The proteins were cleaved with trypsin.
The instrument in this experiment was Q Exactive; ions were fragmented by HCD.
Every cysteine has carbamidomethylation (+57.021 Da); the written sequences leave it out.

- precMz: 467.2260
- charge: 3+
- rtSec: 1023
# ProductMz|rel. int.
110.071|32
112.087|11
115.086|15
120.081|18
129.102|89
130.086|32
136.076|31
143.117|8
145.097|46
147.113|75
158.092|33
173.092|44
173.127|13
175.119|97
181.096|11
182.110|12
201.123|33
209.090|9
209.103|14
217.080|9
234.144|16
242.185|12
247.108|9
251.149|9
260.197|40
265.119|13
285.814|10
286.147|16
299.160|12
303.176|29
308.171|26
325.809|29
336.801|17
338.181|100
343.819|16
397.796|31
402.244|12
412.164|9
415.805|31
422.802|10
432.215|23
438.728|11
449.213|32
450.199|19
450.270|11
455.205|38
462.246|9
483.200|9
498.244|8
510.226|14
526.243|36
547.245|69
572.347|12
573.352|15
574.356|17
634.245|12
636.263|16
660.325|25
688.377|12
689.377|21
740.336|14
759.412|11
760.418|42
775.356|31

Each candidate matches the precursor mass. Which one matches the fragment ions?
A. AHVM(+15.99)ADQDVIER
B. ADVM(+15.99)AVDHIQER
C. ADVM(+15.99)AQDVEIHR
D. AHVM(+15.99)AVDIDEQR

The answer is D.

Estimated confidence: secure
Matched peaks:
  110.071 Imm-H
  112.087 Imm-R-17
  158.092 y1-17
  175.119 y1
  209.103 b2
  265.119 y4-18^2
  286.147 y2-17
  303.176 y2
  308.171 b3
  432.215 y3
  455.205 b4
  462.246 b5-64
  498.244 a5
  526.243 b5
  547.245 y4
  660.325 y5
  740.336 b7
  775.356 y6